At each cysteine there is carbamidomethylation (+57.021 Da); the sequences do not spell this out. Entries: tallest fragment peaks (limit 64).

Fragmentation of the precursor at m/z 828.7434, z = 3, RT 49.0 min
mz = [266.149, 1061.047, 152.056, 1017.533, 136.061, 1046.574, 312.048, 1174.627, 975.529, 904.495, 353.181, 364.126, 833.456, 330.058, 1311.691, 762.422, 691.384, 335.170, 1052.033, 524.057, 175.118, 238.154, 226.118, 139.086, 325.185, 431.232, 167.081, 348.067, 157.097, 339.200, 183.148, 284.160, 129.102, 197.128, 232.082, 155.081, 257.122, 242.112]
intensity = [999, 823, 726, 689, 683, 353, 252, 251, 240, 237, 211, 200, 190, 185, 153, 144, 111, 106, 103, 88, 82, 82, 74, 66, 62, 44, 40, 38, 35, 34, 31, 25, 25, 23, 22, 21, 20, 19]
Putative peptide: S[Phospho]PVSPQLQQQHQAAAAAFLQQR
P(correct): 99%
Mods: phosphorylation on S1; Chemical formula: C104H167N34O35P; Calculated monoisotopic mass: 2483.2071 Da; Precursor error: +0.5 ppm; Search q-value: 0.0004; Measured neutral mass: 2483.208 Da
Peak labels: 266.149 b3-98, 1061.047 y19^2+, 1017.533 y18^2+, 1046.574 y10, 1174.627 y11, 975.529 y9, 904.495 y8, 353.181 b4-98, 364.126 b3, 833.456 y7, 1311.691 y12, 762.422 y6, 691.384 y5, 1052.033 y19-18^2+, 175.118 y1, 226.118 int(PQ), 431.232 y3, 167.081 b2-98, 339.200 int(PQL), 284.160 int(PVS), 197.128 int(PV), 257.122 int(QQ)

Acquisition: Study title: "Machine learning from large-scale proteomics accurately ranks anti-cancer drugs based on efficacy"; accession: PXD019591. The sample was sourced from Homo sapiens. The sample: material: cancer cell line. Proteolysis: trypsin. Spectra from Q Exactive Plus.